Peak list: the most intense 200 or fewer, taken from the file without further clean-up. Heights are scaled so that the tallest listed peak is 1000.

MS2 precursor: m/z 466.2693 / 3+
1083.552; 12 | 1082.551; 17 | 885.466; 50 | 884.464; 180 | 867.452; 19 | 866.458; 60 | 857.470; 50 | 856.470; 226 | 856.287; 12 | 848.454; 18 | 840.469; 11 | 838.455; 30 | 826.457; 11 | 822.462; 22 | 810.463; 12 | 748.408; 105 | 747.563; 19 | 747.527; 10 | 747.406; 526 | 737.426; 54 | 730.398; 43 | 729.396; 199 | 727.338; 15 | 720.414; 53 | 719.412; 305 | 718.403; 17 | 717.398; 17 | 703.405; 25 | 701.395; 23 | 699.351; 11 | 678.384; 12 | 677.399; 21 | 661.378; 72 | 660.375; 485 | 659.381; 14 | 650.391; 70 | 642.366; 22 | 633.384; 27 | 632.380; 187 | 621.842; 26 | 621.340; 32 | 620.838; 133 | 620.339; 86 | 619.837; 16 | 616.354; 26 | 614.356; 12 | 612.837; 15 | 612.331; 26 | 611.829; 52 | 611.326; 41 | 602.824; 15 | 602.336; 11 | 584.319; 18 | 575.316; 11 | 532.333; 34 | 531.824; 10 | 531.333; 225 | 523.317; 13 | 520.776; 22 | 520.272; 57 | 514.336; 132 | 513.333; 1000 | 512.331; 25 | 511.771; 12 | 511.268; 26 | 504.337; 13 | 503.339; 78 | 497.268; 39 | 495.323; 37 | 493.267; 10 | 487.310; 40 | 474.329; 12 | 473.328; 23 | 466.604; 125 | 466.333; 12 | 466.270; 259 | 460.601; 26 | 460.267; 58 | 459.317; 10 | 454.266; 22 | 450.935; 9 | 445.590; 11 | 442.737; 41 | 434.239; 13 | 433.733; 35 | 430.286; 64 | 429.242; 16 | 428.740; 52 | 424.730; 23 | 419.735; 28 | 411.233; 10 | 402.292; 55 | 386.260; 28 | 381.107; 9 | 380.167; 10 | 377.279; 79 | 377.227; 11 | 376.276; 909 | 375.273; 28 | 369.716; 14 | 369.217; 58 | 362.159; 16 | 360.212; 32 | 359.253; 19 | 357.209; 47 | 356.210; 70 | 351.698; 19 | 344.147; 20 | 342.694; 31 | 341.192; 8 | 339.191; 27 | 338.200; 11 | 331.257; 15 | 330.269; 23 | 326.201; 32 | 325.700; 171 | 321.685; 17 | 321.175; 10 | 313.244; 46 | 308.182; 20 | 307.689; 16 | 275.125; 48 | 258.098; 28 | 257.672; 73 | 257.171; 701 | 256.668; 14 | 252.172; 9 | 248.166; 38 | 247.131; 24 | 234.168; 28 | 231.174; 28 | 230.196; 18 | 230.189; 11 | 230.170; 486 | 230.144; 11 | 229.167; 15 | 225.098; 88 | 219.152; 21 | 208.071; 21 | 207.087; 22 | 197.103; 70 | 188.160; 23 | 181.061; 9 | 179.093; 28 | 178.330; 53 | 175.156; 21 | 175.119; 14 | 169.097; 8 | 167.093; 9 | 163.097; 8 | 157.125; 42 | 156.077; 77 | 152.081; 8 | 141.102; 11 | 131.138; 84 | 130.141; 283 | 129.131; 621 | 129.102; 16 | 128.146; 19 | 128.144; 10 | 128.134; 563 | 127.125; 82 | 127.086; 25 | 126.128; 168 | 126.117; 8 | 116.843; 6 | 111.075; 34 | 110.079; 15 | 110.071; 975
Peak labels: [(110.071, "imm(H)"), (111.075, "imm(H) iso1"), (126.117, "tag reporter"), (126.128, "tag reporter"), (127.125, "tag reporter"), (128.134, "tag reporter"), (129.131, "tag reporter"), (130.141, "tag reporter"), (131.138, "tag reporter"), (197.103, "internal-SH-CO"), (207.087, "internal-SH-H2O"), (225.098, "internal-SH"), (230.170, "intact tag"), (231.174, "intact tag iso1"), (247.131, "internal-HH-CO"), (257.171, "y2++"), (257.672, "y2++ iso1"), (275.125, "internal-HH"), (321.685, "b3-H2O++"), (325.700, "y3++"), (326.201, "y3++ iso1"), (344.147, "internal-SHH-H2O"), (359.253, "y1-NH3+"), (360.212, "y4-H2O++"), (362.159, "internal-SHH"), (369.217, "y4++"), (369.716, "y4++ iso1"), (376.276, "y1+"), (377.279, "y1+ iso1"), (402.292, "a1+"), (424.730, "y5-H2O++"), (430.286, "b1+"), (433.733, "y5++"), (434.239, "y5++ iso1"), (442.737, "b5++"), (460.267, "p-H2O+++"), (460.601, "p-H2O+++ iso1"), (466.270, "p+++"), (466.604, "p+++ iso1"), (495.323, "y2-H2O+"), (503.339, "a2+"), (511.268, "b6++"), (511.771, "b6++ iso1"), (513.333, "y2+"), (514.336, "y2+ iso1"), (531.333, "b2+"), (532.333, "b2+ iso1"), (632.380, "a3+"), (633.384, "a3+ iso1"), (642.366, "b3-H2O+"), (650.391, "y3+"), (660.375, "b3+"), (661.378, "b3+ iso1"), (719.412, "y4-H2O+"), (720.414, "y4-H2O+ iso1"), (729.396, "b4-H2O+"), (730.398, "b4-H2O+ iso1"), (737.426, "y4+"), (747.406, "b4+"), (748.408, "b4+ iso1"), (848.454, "y5-H2O+"), (856.470, "a5+"), (857.470, "a5+ iso1"), (866.458, "y5+"), (884.464, "b5+"), (885.466, "b5+ iso1")]
Sequence: [TMT6plex]-K[Lactyl]TESHHK[TMT6plex] (confidence 75%)
Neutral mass: 1395.786 Da

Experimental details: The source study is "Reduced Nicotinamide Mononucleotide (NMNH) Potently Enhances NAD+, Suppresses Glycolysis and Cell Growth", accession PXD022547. The sample originates from Homo sapiens. Sample conditions: material: cultured cells. The digestion used trypsin. Recorded with HCD fragmentation (instrument: Orbitrap Fusion Lumos).